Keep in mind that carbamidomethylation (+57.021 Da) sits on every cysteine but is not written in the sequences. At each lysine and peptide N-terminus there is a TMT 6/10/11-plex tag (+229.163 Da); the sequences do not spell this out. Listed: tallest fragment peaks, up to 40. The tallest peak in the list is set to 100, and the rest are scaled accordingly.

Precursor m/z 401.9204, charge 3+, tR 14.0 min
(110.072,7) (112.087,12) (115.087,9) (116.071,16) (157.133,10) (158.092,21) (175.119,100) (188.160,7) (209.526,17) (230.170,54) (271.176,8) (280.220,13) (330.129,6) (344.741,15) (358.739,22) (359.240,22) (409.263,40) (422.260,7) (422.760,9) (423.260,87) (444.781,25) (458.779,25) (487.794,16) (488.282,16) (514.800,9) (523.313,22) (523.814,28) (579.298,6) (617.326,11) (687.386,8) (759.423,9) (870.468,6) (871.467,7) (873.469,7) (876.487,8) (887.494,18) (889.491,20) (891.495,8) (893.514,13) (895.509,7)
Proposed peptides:
* LQVFQALR - 85%
Modifications: only the fixed ones
Monoisotopic mass: 1202.7338 Da
Error: +4.6 ppm
Matched intensity: 29%
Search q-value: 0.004
From protein: GDH/6PGL endoplasmic bifunctional protein (H6PD, O95479)
Residues: 294-301
Measured neutral mass: 1202.739 Da
Stretches of unproven order: L1-Q5, A6-L7
Interpreted peaks: {"y1": 175.119, "intact tag": 230.170, "y3": 359.240, "y1-NH3": 158.092, "Imm-R-NH3": 112.087, "y2-NH3": 271.176}

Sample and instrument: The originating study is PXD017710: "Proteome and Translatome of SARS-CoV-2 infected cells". The sample derives from Homo sapiens. Protease for the digest: trypsin. MS/MS on Q Exactive HF, fragmentation by HCD.